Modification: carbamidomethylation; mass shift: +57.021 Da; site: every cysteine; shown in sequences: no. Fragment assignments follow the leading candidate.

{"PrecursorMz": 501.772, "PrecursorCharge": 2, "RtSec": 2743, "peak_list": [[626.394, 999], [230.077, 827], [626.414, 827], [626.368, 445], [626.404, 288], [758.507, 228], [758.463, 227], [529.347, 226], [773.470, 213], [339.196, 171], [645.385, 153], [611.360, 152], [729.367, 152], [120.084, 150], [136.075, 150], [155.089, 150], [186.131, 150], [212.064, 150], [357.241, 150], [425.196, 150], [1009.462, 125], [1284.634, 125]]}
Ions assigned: 529.347 (y5); 626.394 (y6); 773.470 (y7); 230.077 (b2); 212.064 (b2-H2O)
Leading candidate: DNFPGLALR (90%)
Mods: none
Formula: C45H71N13O13
Monoisotopic mass: 1001.5294 Da
Backbone bonds with an ion: 3 of 8
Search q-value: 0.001

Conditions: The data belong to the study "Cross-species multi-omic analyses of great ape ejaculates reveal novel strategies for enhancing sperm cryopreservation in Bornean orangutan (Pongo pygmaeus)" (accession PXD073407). Organisms in this study: Pan troglodytes and Pongo pygmaeus. Recorded for this sample: material: sperm cells. The digest was prepared with trypsin. Instrument of acquisition: Orbitrap Fusion.